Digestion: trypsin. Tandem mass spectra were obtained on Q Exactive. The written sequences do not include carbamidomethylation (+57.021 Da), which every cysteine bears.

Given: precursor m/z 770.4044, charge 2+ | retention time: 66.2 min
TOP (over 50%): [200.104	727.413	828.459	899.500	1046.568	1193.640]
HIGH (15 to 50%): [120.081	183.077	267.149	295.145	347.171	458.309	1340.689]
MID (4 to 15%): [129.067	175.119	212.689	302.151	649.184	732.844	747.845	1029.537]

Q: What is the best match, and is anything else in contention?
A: AQFFFATPGDVALR
Probability correct: 0.99
Alternative assignments: none

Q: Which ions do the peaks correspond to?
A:
| m/z | ion |
|---|---|
| 120.081 | immonium F |
| 175.119 | y1 |
| 183.077 | b2-NH3 |
| 200.104 | b2 |
| 267.149 | FF-CO internal |
| 295.145 | FF internal |
| 347.171 | b3 |
| 458.309 | y4 |
| 727.413 | y7 |
| 828.459 | y8 |
| 899.500 | y9 |
| 1029.537 | y10-NH3 |
| 1046.568 | y10 |
| 1193.640 | y11 |
| 1340.689 | y12 |